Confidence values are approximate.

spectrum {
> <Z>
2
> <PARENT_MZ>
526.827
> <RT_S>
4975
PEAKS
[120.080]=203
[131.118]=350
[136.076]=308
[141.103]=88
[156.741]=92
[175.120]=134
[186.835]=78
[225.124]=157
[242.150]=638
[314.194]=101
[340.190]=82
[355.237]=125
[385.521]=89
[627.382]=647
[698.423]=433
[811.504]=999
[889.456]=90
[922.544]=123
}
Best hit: LQLAPIELR
Reliability: secure
Mods: none | Formula: C48H85N13O13 | Intensity explained: 73% | Bond coverage: 4 of 8 | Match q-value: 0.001 | Taxon: Ramazzottius varieornatus | Precursor neutral mass: 1051.639 Da | Order taken from the database: L1-Q2, P5-L8
Marked peaks:
- y(7), 811.504
- y(5), 627.382
- b(2), 242.150
- y(6), 698.423
- b(2)-17, 225.124
- y(1), 175.120
- b(3), 355.237
- y(8)-17, 922.544
- y(5)^2, 314.194
- PIE internal, 340.190

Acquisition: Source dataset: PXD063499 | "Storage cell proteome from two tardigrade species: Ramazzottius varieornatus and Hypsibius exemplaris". The study's record names Ramazzottius varieornatus and Hypsibius exemplaris. Experimental condition: material: storage cells; treatment: starved 48 h. Digestion protease: trypsin. Fragmentation: HCD; instrument: Orbitrap Exploris 480.